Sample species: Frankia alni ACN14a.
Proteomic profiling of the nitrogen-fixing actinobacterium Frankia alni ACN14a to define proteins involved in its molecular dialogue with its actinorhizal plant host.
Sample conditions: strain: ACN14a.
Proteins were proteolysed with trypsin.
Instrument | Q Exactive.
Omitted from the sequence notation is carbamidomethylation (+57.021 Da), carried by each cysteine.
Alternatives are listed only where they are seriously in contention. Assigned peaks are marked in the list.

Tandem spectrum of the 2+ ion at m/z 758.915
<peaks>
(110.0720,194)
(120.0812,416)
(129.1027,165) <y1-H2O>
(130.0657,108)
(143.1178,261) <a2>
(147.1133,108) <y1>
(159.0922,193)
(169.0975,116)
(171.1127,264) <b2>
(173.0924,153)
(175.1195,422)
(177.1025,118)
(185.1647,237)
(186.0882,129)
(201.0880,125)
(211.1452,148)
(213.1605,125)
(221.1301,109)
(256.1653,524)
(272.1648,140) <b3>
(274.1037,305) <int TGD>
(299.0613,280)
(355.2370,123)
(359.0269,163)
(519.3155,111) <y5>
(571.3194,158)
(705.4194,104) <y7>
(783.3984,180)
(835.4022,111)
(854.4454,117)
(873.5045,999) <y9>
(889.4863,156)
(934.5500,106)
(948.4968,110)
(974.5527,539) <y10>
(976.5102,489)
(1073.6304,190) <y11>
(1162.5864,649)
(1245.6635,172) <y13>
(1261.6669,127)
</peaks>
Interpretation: GLTGDVTPASVASTLK
Est. probability: 99%
Explained intensity: 36% | Backbone bonds with an ion: 8 of 15 | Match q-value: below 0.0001 | Precursor neutral mass: 1515.815 Da | Order not shown by the fragments: G1-L2, G4-D5, P8-A9, S10-V11, A12-L15
Likely also present: AALVWSEQTATLAR (2+, m/z 758.91): y1 175.1195, b3 256.1653, b4 355.2370, y9 976.5102, y10 1162.5864